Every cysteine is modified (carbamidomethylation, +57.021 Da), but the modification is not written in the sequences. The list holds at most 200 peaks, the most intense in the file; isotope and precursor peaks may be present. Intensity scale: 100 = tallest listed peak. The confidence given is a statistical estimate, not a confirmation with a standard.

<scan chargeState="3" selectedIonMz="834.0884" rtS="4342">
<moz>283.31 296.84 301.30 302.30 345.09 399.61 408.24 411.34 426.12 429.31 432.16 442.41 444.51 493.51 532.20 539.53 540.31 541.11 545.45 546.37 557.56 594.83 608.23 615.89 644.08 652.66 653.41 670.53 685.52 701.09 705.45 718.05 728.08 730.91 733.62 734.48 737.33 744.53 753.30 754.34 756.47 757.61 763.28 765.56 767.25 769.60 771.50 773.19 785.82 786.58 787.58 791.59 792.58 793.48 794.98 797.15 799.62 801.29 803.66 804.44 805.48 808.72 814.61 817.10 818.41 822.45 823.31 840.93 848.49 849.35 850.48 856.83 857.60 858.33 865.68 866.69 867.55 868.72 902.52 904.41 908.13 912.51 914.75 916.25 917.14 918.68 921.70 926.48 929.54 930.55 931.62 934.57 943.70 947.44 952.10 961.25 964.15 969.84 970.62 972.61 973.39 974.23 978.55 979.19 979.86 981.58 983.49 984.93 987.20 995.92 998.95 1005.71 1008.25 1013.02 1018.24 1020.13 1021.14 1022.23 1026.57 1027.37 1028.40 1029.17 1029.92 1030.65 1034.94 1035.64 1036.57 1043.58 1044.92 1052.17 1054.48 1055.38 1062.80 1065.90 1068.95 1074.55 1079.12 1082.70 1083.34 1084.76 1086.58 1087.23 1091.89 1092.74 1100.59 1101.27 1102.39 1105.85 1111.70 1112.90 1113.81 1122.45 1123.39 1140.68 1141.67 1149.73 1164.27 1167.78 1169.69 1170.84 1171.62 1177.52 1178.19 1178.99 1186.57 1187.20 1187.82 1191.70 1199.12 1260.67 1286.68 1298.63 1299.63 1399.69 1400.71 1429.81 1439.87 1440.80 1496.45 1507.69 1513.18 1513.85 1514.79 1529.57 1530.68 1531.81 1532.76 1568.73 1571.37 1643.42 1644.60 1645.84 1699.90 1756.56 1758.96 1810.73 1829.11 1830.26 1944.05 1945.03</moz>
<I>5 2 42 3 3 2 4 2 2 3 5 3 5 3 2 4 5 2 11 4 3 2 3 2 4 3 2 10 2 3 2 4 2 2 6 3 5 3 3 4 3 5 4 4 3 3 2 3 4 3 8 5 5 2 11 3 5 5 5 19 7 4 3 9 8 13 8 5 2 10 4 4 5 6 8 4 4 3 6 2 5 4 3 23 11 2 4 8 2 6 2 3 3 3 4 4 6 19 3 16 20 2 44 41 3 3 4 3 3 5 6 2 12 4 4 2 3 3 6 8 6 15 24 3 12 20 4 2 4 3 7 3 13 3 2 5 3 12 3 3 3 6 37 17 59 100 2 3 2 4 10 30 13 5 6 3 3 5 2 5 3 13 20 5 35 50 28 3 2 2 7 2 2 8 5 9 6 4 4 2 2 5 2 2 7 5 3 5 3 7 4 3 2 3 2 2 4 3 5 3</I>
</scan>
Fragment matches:
ion	m/z
y3	301.30
y4	432.16
y5	545.45
y8	804.44
y17++	916.25
y18	1944.05
y18++	972.61
y19++	1029.17
y21++	1122.45
y22++	1186.57
b6	670.53
b7	771.50
b9	929.54
b10	1030.65
b15++	849.35
b18++	978.55
b19++	1034.94
b20++	1100.59
b18-H2O++ or b18-NH3++	969.84
b20-H2O++ or b20-NH3++	1091.89
b22++ or y22-H2O++	1177.52
y5 M+1	546.37
y8 M+1	805.48
y18 M+1	1945.03
Peptide: KEGEILTSATTFRFDGSDLMPGK
Reliability: 99%
Alternatives: nothing close
Mods: none | Calculated monoisotopic mass: 2499.2315 Da | Matched intensity: 29% | Neutral mass: 2499.243 Da | Residues the ladder does not order: G3-E4, S8-A9, T11-D15, G16-D18, P21-K23

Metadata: Conditions of this sample: material: root nodule bacteroids. Proteins were cut into peptides with trypsin. Data were collected with CID fragmentation on LTQ Orbitrap. Fragments were measured at unit resolution, so match them within 0.5 m/z.